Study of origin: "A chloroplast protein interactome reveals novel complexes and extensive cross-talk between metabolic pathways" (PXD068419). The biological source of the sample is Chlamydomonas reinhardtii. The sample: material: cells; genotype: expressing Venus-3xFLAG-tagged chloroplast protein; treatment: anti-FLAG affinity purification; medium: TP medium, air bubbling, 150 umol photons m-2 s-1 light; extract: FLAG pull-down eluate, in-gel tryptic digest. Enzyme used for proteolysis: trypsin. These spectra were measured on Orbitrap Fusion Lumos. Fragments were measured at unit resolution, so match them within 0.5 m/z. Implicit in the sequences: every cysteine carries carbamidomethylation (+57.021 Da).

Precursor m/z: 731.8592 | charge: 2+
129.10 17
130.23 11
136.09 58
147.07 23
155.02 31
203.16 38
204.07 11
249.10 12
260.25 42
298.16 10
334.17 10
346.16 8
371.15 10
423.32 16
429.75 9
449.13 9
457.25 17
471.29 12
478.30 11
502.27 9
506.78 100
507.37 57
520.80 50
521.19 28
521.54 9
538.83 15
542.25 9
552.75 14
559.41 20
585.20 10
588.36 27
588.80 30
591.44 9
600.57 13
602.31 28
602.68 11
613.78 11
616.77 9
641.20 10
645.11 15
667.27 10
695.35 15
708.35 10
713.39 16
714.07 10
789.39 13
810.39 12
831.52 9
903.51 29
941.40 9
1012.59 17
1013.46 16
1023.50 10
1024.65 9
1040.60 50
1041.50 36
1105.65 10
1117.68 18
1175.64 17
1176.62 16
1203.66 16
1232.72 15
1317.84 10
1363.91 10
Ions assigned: y1-H2O (129.10) | imm(Y) (136.09) | y1 (147.07) | a2 (203.16) | y2 (260.25) | b3 (346.16) | y3 (423.32) | b9^2 (520.80) | y9^2 (559.41) | b10^2 (602.31) | b7 (789.39) | b8 (903.51) | y8-H2O or a9 (1012.59) | b9-NH3 (1023.50) | b9 (1040.60) | b9 isotope (1041.50) | y9 (1117.68) | a10 (1175.64) | b10 (1203.66) | y10 (1232.72)
Interpretation: VMDSAERNHYIK - 0.99
Precursor error: +0.3 ppm | Cleavages seen: 7 of 11 | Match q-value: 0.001 | Protein: Uncharacterized protein (CHLRE_12g535851v5, A0A2K3D552) | Organism: Chlamydomonas reinhardtii | Precursor neutral mass: 1461.704 Da | Residues the ladder does not order: V1-M2, S4-R7